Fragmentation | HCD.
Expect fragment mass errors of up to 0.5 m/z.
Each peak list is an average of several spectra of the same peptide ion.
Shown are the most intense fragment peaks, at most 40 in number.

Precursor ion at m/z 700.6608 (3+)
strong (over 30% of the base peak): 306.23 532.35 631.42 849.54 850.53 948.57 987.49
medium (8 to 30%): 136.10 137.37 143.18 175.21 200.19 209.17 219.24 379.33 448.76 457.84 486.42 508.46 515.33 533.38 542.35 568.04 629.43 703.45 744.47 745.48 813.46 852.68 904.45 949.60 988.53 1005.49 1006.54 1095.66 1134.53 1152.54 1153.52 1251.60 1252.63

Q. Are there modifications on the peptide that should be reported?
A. Yes, this peptide carries carbamidomethylation on C8.

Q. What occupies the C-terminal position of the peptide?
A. R, arginine.

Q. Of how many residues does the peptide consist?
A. Residues: 18.

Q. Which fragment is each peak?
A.
136.10 immonium Y
175.21 y1
209.17 b2
306.23 y2
379.33 b4
515.33 y4-NH3
532.35 y4
533.38 y4 iso1
542.35 b5
568.04 b10-H2O 2+
629.43 b6
631.42 y5
744.47 b7
745.48 b7 iso1
849.54 y7
850.53 y7 iso1
852.68 y14-H2O 2+
904.45 b8
948.57 y8
949.60 y8 iso1
987.49 b9-H2O
988.53 b9-H2O iso1
1005.49 b9
1006.54 b9 iso1
1095.66 y9
1134.53 b10-H2O
1152.54 b10
1153.52 b10 iso1
1251.60 b11
1252.63 b11 iso1

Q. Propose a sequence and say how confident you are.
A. HAVAYSDC(+57.02)TFVFAVPEMR
Match confidence: 0.99

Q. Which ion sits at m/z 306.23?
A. m/z 306.23 is labelled y2, which refers to the last 2 residues (MR), charge 1+.

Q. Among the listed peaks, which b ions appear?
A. b2, b4, b5, b6, b7, b8, b9, b10 and b11.

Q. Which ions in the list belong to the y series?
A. y1, y2, y4, y5, y7, y8 and y9.